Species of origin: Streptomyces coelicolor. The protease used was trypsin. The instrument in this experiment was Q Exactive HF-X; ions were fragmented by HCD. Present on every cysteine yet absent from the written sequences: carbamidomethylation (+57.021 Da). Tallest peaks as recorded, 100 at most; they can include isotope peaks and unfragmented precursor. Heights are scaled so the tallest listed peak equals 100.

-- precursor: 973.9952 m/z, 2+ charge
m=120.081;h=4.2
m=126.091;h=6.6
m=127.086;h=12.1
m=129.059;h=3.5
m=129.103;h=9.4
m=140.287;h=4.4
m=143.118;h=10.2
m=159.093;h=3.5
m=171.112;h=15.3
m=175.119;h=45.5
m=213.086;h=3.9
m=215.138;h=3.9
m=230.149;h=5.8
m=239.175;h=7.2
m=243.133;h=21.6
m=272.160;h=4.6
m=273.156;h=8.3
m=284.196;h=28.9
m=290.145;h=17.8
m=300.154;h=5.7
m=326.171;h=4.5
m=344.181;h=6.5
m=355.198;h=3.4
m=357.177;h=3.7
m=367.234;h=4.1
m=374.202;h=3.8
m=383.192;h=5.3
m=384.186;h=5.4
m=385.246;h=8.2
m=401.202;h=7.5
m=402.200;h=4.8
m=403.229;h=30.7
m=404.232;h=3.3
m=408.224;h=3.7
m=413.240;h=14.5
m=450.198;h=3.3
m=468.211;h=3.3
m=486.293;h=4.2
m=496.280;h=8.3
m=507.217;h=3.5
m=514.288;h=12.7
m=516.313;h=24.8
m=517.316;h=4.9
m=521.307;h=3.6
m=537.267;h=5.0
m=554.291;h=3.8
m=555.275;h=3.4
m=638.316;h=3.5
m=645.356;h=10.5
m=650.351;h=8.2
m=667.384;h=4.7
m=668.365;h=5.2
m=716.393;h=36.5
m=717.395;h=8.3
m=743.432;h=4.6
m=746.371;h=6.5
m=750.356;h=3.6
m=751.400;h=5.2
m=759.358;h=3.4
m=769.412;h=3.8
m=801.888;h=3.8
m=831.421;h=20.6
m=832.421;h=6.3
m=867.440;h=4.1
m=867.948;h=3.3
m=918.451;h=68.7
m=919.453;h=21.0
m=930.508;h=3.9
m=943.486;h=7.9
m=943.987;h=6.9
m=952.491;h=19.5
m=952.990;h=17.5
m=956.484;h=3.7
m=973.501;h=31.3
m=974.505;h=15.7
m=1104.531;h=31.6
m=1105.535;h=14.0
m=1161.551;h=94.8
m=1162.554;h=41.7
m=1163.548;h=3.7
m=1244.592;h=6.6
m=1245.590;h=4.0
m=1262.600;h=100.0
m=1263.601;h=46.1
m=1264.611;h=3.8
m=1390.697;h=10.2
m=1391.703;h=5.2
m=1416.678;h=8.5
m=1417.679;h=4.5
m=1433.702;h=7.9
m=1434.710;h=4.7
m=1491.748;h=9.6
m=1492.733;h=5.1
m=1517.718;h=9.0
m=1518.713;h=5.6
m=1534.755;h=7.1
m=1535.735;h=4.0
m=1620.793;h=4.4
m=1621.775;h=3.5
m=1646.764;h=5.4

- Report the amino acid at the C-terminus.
  That is arginine (R).

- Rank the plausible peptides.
  GLIETK[Carbamyl]TGWSDAEILDR - strong

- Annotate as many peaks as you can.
  a2 at 143.118; imm. W at 159.093; b2 at 171.112; y1 at 175.119; internal-IE-CO at 215.138; internal-IE at 243.133; internal-TK[Carbamyl] at 273.156; b3 at 284.196; y2 at 290.145; internal-IET-H2O at 326.171; internal-IET at 344.181; internal-TK[Carbamyl]T at 374.202; internal-ETK[Carbamyl]-H2O at 384.186; a4 at 385.246; internal-ETK[Carbamyl] at 402.200; y3 at 403.229; y3 iso1 at 404.232; b4 at 413.240; a5 at 486.293; b5-H2O at 496.280; b5 at 514.288; y4 at 516.313; y4 iso1 at 517.316; y5 at 645.356; b6-NH3 at 668.365; y6 at 716.393; y6 iso1 at 717.395; y13-NH3(2+) at 759.358; b7-NH3 at 769.412; y7 at 831.421; y7 iso1 at 832.421; y8 at 918.451; y8 iso1 at 919.453; y9 at 1104.531; y9 iso1 at 1105.535; y10 at 1161.551; y10 iso1 at 1162.554; y10 iso2 at 1163.548; y11-H2O at 1244.592; y11-H2O iso1 at 1245.590; y11 at 1262.600; y11 iso1 at 1263.601; y11 iso2 at 1264.611; y12-NH3 at 1416.678; y12-NH3 iso1 at 1417.679; y12 at 1433.702; y12 iso1 at 1434.710; y13-NH3 at 1517.718; y13-NH3 iso1 at 1518.713; y13 at 1534.755; y14-NH3 at 1646.764

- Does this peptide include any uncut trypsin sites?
  Zero.